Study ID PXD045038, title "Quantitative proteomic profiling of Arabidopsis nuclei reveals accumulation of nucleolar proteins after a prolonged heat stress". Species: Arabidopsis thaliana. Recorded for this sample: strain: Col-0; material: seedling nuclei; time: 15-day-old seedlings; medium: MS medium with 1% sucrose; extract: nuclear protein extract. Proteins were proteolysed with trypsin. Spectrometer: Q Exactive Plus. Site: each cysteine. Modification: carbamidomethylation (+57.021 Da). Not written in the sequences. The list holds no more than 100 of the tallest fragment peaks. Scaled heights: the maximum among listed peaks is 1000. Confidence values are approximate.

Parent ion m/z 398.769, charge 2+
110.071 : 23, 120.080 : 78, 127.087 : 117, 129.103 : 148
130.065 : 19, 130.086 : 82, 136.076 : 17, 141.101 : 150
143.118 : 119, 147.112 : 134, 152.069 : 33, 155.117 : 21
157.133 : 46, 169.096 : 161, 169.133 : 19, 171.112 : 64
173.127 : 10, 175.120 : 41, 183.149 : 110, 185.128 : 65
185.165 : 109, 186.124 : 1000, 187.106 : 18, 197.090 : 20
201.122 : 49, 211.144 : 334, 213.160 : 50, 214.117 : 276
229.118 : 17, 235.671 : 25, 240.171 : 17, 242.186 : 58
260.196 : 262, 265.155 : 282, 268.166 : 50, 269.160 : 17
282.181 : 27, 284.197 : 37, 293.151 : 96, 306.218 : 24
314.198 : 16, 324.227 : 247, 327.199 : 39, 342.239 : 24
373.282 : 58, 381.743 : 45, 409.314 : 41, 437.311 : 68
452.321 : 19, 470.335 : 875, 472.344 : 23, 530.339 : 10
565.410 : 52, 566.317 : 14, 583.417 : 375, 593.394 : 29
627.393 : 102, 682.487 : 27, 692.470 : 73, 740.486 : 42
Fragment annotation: 147.112 y1 +K, 260.196 y2 +L, 373.282 y3 +L, 470.335 y4 +P, 235.671 y4^2+, 583.417 y5 +I, 682.487 y6 +V, 214.117 b2 +NV, 327.199 b3 +I, 129.103 y1-H2O, 130.086 y1-NH3, 242.186 y2-H2O, 452.321 y4-H2O, 197.090 b2-NH3, 186.124 a2, 183.149 int IP-CO, 185.165 int VI-CO, 211.144 int IP, 213.160 int VI, 324.227 int IPL, 437.311 int IPLL
Suggested sequence: NVIPLLK (very strong, 99%)
Mods: none
Chemical formula: C38H69N9O9
Calculated monoisotopic mass: 795.5218 Da
Intensity explained: 67%
Observed mass: 795.523 Da